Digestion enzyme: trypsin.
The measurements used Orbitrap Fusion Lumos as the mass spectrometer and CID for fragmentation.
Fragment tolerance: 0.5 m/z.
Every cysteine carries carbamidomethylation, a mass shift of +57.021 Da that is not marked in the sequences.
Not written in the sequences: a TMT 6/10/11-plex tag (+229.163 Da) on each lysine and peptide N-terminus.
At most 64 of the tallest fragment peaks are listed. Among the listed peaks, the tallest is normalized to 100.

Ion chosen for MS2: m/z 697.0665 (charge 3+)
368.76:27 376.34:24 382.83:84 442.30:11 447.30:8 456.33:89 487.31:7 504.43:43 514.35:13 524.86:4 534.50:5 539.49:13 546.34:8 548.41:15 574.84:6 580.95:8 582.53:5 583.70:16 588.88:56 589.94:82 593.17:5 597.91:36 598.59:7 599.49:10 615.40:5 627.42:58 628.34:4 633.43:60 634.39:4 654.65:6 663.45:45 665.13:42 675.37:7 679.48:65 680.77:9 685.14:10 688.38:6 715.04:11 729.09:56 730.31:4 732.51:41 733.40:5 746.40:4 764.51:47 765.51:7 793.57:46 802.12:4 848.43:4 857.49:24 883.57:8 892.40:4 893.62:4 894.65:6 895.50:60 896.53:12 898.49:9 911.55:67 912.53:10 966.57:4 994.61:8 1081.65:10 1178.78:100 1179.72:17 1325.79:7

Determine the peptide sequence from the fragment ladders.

Precursor record: m/z 697.0665 | charge 3+ | neutral mass 2088.178 Da.

The y series is read from the C-terminus and starts from water plus a proton (19.018):
y1 376.34: +357.32 = K(+229.16)
y2 504.43: +128.09 = Q
y3 633.43: +129.00 = E
y4 732.51: +99.08 = V
y5 895.50: +162.99 = Y
y6 994.61: +99.11 = V
y7 1081.65: +87.04 = S
y8 1178.78: +97.13 = P
y9 1325.79: +147.01 = F
Gap between the last y ion and the whole peptide (MH+): 763.39 = a stretch that the mass alone does not identify

In the b series, reading runs from the N-terminus and begins at a proton (1.007):
b(n) 514.35: +513.34 = a gap (could be F + H, or H + M(+15.99), or Q + R, after taking off the terminal +229.16, in either order)
b(n) 627.42: +113.07 = L/I
b(n) 764.51: +137.09 = H
b(n) 911.55: +147.04 = F

Together the steps give [513.34]LHFPSVYVEQK, with each open stretch written as its mass. L stands for leucine or isoleucine, which have the same mass.

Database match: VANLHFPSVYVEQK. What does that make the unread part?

513.34 = (+229.16)-VAN (calculated 513.311)
The whole peptide comes to 2088.177 Da, against 2088.178 measured.

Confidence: 0.99
Peaks accounted for: 376.34 is y1; 382.83 is b5++; 456.33 is b6++; 487.31 is y2-NH3; 504.43 is y2; 514.35 is b3; 539.49 is b8-H2O++; 548.41 is b8++; 580.95 is y8-H2O++; 588.88 is b9-H2O++; 589.94 is y8++; 597.91 is b9++; 599.49 is a4; 615.40 is y3-H2O; 627.42 is b4; 628.34 is b4 isotope; 633.43 is y3; 634.39 is y3 isotope; 663.45 is y9++; 679.48 is b10++; 729.09 is b11++; 732.51 is y4; 733.40 is y4 isotope; 746.40 is b5-H2O; 764.51 is b5; 765.51 is b5 isotope; 793.57 is b12++; 857.49 is b13++; 883.57 is a6; 894.65 is b6-NH3; 895.50 is y5; 896.53 is y5 isotope; 911.55 is b6; 912.53 is b6 isotope; 994.61 is y6; 1081.65 is y7; 1178.78 is y8; 1179.72 is y8 isotope; 1325.79 is y9